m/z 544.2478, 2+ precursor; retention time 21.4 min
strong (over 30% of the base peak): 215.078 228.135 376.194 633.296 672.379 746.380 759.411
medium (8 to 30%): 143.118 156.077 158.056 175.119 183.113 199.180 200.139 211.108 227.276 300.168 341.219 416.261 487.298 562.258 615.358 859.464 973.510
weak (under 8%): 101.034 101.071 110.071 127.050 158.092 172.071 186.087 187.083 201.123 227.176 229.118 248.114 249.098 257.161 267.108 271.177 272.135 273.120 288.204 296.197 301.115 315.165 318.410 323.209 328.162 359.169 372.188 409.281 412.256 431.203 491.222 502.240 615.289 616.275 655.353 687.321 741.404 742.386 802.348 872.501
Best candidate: GDIDANAFQH
Match probability: 80%
Close rivals: none of these, probability 20%
Neutral mass: 1086.481 Da
Peak assignments: [(101.071, "Imm-Q"), (110.071, "Imm-H"), (156.077, "y1"), (267.108, "y2-NH3"), (431.203, "y3"), (502.240, "y4"), (687.321, "y6"), (802.348, "y7")]

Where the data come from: Digestion protease: trypsin. The experiment used HCD for fragmentation.